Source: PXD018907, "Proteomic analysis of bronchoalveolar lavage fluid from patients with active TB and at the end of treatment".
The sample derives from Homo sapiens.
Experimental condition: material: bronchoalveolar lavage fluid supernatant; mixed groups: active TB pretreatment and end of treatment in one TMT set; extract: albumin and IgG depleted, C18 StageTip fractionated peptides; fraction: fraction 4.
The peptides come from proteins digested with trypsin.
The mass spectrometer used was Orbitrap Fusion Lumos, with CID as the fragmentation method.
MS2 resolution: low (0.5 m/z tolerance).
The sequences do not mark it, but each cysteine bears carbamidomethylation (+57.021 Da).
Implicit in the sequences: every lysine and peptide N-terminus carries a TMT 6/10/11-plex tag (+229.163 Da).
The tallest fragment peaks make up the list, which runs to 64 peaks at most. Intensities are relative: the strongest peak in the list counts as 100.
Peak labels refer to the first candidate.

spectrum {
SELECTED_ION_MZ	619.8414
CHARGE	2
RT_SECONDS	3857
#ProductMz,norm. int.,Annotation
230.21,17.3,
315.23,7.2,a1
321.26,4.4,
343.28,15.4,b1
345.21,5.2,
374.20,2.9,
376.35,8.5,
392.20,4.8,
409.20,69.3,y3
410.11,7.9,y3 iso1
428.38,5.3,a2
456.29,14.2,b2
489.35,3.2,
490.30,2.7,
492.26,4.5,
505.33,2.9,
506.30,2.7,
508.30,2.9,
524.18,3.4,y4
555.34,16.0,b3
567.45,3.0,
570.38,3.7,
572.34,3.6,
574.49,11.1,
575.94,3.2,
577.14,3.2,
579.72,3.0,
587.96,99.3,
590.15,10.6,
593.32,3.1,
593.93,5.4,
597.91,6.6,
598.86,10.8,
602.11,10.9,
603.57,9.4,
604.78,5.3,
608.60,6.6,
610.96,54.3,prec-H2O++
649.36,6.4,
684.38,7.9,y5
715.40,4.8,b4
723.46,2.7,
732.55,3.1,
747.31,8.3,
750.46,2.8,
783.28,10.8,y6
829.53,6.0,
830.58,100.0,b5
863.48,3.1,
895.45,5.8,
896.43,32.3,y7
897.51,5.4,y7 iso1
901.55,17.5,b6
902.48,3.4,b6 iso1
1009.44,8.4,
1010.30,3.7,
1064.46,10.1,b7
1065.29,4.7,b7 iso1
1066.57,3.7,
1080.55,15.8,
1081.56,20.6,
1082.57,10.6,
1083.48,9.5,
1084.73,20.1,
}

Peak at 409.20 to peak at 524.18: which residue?
Taking the difference yields 114.98, in agreement with aspartate (D), residue mass 115.03.

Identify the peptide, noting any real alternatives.
ILVCDAYR
Conf.: secure
Runners-up: nothing close

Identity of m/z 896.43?
The peak at m/z 896.43 is assigned to y7, which represents the last 7 residues (LVCDAYR), charge 1+.

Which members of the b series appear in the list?
b1, b2, b3, b4, b5, b6 and b7.